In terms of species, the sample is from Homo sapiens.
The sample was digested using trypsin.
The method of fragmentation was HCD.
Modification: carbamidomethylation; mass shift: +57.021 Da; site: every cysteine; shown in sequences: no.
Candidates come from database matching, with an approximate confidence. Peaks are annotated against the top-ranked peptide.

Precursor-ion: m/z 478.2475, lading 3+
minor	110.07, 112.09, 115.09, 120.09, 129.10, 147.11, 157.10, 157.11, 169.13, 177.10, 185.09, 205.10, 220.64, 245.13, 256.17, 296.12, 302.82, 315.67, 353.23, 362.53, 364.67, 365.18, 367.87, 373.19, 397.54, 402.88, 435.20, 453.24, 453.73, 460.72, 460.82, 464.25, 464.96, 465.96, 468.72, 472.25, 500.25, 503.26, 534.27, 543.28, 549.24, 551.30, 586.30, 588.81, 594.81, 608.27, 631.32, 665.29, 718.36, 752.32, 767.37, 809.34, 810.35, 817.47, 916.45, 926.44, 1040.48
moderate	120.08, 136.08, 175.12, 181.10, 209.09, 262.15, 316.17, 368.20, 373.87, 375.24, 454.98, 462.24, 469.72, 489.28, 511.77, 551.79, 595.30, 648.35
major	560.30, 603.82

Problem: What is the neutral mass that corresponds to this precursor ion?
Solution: 1431.721 Da [(m/z − 1.00728) × 3].

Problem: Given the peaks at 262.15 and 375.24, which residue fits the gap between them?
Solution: A residue mass of 113.08, that of leucine or isoleucine (L/I), matches the observed gap of 113.09.

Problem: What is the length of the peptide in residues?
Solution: The peptide has 12 residues.

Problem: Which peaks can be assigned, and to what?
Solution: 175.12 (y1) | 262.15 (y2) | 375.24 (y3) | 489.28 (y4) | 767.37 (y6) | 462.24 (y7++) | 511.77 (y8++) | 560.30 (y9++) | 373.87 (y9+++) | 603.82 (y10++) | 402.88 (y10+++) | 157.11 (y1-H2O) | 245.13 (y2-NH3) | 472.25 (y4-NH3) | 453.24 (y7-H2O++) | 453.73 (y7-NH3++) | 503.26 (y8-NH3++) | 551.30 (y9-H2O++) | 551.79 (y9-NH3++) | 594.81 (y10-H2O++) | 595.30 (y10-NH3++) | 209.09 (b2-H2O) | 296.12 (b3-H2O) | 648.35 (b6-H2O) | 926.44 (b8-H2O) | 1040.48 (b9-H2O) | 157.10 (int(PS-CO)) | 185.09 (int(PS)) | 353.23 (int(PVR)) | 435.20 (int(RYD)) | 534.27 (int(VRYD)) | 549.24 (int(RYDN)) | 631.32 (int(PVRYD)) | 112.09 (imm(R-NH3)) | 136.08 (imm(Y))

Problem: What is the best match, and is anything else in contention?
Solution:
1) EPSPVRYDNLSR	almost certain, 99%